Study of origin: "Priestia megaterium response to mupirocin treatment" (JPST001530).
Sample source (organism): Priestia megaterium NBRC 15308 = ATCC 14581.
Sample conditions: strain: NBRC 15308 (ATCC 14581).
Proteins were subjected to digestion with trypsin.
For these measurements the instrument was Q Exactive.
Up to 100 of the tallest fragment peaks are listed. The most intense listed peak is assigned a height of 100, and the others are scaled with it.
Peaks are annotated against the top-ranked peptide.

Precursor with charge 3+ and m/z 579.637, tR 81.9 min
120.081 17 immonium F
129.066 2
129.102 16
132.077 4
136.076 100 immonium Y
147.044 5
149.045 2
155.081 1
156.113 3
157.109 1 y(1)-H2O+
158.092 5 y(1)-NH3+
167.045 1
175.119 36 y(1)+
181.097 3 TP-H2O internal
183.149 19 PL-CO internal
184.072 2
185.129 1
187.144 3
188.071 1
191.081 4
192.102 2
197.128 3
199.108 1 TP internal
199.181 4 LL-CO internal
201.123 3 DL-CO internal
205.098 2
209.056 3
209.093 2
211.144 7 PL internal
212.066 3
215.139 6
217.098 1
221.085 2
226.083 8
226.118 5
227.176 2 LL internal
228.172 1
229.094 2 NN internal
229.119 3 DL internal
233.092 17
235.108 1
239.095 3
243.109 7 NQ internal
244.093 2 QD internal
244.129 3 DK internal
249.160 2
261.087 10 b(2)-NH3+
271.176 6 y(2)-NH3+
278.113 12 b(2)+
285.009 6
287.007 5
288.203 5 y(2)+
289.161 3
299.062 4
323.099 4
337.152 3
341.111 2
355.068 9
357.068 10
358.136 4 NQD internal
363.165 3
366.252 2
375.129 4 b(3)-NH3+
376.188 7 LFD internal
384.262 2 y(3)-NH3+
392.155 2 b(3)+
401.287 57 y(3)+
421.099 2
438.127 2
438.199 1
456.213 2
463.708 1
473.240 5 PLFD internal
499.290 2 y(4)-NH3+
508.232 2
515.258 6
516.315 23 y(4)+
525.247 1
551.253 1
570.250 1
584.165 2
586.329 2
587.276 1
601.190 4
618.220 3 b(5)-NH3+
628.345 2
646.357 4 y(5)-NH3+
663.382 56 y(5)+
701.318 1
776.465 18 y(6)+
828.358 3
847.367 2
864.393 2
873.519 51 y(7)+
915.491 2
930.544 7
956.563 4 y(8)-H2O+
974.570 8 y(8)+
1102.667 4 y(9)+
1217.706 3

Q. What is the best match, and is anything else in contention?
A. YNNQDKTPLFDLLR
Match probability: 99%
Close rivals: n/a

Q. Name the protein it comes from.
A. Glycosyl transferases group 1 family protein (BG04_3406, A0A0B6AVE4), residues 248 to 261.

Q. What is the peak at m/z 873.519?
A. The peak at m/z 873.519 comes from y(7)+, that is, the last 7 residues (PLFDLLR), charge 1+.